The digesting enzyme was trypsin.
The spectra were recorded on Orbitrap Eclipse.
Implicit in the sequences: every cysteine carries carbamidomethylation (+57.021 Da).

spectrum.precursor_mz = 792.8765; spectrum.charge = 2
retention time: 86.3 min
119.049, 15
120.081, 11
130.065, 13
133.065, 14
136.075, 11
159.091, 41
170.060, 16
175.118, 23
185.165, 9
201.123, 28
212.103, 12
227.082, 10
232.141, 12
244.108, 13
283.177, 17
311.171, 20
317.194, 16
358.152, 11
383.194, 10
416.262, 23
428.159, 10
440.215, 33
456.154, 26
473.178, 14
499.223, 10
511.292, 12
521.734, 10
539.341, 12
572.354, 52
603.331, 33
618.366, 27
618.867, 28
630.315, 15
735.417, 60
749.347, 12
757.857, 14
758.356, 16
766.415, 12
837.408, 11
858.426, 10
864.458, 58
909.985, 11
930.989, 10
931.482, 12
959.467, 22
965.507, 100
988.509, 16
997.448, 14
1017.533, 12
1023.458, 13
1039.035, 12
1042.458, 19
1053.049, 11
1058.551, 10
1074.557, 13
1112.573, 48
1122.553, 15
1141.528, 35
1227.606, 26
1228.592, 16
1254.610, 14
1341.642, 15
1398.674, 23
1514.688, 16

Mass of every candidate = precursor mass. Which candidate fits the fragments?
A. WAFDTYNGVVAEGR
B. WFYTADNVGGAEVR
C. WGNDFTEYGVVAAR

Pick C, WGNDFTEYGVVAAR.

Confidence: secure
Explained peaks: 175.12 (y1); 317.19 (y3); 416.26 (y4); 572.35 (y6); 735.42 (y7); 864.46 (y8); 965.51 (y9); 1112.57 (y10); 1227.61 (y11); 1341.64 (y12); 1398.67 (y13); 244.11 (b2); 358.15 (b3); 473.18 (b4); 456.15 (b4-NH3); 120.08 (imm. F); 136.08 (imm. Y); 159.09 (imm. W)
Probable second peptide in the scan: GISNFHSPSDVIVDASM[Oxidation]PAM[Oxidation]IR (3+), giving 603.33 (y5); 1023.46 (y9); 1042.46 (b10); 1141.53 (b11); 1254.61 (b12)